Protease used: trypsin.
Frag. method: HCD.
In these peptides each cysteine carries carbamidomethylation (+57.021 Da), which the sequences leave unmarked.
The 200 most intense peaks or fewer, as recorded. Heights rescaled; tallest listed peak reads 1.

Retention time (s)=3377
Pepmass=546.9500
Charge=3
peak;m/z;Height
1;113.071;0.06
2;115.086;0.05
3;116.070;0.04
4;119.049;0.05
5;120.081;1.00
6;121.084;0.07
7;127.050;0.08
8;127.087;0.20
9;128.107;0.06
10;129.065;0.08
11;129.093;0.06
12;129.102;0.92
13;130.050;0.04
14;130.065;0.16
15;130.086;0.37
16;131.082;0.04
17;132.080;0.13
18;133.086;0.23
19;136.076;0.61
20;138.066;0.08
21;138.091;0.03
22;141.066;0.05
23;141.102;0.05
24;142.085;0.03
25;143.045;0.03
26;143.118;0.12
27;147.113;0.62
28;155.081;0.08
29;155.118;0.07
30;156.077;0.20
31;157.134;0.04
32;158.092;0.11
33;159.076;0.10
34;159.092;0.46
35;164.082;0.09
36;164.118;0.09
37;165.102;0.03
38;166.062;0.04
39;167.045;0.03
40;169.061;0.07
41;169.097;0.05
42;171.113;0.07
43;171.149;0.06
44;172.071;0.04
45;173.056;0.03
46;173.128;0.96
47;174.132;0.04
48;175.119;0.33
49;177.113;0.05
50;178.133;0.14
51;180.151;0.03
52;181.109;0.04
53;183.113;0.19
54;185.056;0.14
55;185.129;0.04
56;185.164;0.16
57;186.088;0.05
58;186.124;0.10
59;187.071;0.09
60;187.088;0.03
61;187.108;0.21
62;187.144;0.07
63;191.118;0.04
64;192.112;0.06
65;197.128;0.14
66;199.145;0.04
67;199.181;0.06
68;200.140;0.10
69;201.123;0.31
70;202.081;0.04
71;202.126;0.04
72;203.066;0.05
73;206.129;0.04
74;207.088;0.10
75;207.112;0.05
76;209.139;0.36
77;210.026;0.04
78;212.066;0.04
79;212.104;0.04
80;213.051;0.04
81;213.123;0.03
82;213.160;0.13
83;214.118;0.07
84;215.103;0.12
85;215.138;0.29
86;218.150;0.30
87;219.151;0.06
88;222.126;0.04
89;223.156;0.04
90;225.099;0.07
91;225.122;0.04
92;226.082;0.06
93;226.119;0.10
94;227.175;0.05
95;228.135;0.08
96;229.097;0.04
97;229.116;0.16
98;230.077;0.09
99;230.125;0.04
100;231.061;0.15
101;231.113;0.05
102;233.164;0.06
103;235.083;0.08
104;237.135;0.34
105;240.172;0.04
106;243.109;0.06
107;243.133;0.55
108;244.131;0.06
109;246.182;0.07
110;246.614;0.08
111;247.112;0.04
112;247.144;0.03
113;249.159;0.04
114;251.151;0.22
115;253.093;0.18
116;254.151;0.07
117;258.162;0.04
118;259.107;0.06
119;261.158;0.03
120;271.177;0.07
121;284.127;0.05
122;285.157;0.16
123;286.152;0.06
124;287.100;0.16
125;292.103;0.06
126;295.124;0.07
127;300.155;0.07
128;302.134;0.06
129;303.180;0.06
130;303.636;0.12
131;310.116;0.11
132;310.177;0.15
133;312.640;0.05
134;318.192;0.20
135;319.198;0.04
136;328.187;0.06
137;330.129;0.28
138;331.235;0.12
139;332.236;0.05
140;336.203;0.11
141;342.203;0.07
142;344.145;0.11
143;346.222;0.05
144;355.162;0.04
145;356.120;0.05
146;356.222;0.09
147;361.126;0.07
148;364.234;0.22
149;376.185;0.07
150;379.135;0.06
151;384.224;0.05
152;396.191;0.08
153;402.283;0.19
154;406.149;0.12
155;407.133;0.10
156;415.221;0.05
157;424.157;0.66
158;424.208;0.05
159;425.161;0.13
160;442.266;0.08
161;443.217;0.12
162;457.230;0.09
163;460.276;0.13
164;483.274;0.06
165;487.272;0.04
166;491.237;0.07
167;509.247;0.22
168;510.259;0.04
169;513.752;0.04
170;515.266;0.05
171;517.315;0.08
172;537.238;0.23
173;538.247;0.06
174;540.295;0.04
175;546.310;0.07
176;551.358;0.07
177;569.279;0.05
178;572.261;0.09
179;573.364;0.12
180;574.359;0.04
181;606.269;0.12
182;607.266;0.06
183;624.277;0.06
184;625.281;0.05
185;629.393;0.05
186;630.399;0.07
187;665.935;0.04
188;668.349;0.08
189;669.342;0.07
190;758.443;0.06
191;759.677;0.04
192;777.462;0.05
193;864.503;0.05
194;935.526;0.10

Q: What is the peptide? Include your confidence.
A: HN(+0.98)GNISLDDVIEIAK
P(correct): 98%

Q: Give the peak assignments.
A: 127.050 -> b2++, 129.102 -> y1-H2O, 130.086 -> y1-NH3, 147.113 -> y1, 200.140 -> y2-H2O, 201.123 -> y2-NH3, 202.126 -> y2-NH3 M+1, 218.150 -> y2, 219.151 -> y2 M+1, 222.126 -> y4-NH3++, 225.099 -> a2, 235.083 -> b2-H2O, 253.093 -> b2, 285.157 -> GNI internal, 287.100 -> N(+0.98)GN internal, 292.103 -> b3-H2O, 303.636 -> b6-H2O++, 310.116 -> b3, 312.640 -> b6++, 328.187 -> DVI internal, 330.129 -> DDV internal, 331.235 -> y3, 332.236 -> y3 M+1, 342.203 -> VIE internal, 344.145 -> LDD internal, 406.149 -> b4-H2O, 407.133 -> b4-NH3, 424.157 -> b4, 425.161 -> b4 M+1, 442.266 -> y4-H2O, 443.217 -> LDDV internal, 457.230 -> DVIE internal, 460.276 -> y4, 509.247 -> a5, 537.238 -> b5, 573.364 -> y5, 606.269 -> b6-H2O, 624.277 -> b6, 625.281 -> b6 M+1

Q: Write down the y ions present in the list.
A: y1, y2, y3, y4 and y5.

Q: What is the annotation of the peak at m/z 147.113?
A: m/z 147.113 is assigned as y1, that is, the last residue (K), charge 1+.

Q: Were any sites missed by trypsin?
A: None.

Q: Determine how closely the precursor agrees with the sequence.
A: Theory gives m/z 546.9493; the error is then +1.3 ppm.